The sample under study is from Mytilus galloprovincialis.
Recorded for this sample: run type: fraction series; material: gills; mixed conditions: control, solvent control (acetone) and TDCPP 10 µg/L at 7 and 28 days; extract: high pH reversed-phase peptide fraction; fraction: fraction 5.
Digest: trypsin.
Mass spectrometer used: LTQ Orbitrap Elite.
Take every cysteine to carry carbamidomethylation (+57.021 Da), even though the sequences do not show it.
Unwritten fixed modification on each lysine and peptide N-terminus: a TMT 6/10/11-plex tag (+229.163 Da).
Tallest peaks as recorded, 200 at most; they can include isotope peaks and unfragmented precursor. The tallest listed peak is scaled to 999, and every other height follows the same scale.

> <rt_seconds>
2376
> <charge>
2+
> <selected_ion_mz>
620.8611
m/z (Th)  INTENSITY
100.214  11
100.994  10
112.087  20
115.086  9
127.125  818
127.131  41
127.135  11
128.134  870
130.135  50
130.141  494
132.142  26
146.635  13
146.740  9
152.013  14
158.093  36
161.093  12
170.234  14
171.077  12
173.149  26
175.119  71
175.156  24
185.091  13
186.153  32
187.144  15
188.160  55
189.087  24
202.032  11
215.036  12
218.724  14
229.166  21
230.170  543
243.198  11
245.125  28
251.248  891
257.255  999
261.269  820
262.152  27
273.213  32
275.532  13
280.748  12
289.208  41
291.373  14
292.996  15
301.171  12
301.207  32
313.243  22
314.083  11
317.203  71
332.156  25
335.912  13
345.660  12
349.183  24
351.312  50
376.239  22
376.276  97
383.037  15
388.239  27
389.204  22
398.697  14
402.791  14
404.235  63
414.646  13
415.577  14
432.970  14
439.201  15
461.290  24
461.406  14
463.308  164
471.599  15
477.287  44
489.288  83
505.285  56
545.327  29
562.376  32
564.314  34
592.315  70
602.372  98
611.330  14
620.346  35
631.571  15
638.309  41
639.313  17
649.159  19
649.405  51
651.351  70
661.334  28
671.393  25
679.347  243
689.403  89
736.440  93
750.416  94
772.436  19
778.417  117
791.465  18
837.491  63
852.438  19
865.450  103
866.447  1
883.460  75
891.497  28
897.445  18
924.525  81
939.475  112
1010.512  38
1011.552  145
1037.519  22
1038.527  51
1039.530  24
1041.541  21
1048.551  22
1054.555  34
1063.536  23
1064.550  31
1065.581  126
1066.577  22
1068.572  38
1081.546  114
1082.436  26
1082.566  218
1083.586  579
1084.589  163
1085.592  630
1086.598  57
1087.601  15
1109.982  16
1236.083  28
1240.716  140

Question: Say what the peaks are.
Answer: 376.276 is y1 +K, 463.308 is y2 +S, 562.376 is y3 +V, 649.405 is y4 +S, 736.440 is y5 +S, 837.491 is y6 +T, 924.525 is y7 +S, 317.203 is b1 +S, 404.235 is b2 +S, 505.285 is b3 +T, 592.315 is b4 +S, 679.347 is b5 +S, 778.417 is b6 +V, 865.450 is b7 +S, 661.334 is b5-H2O, 289.208 is a1, 376.239 is a2, 477.287 is a3, 651.351 is a5, 750.416 is a6, 1240.716 is parent, 230.170 is whole tag, 127.125 is reporter ion, 127.131 is reporter ion, 127.135 is reporter ion, 128.134 is reporter ion, 130.135 is reporter ion, 130.141 is reporter ion, 866.447 is b7 iso1

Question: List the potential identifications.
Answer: SSTSSVSK
Certainty: 99%
Could also be: none in contention

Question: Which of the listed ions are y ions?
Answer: y1, y2, y3, y4, y5, y6 and y7.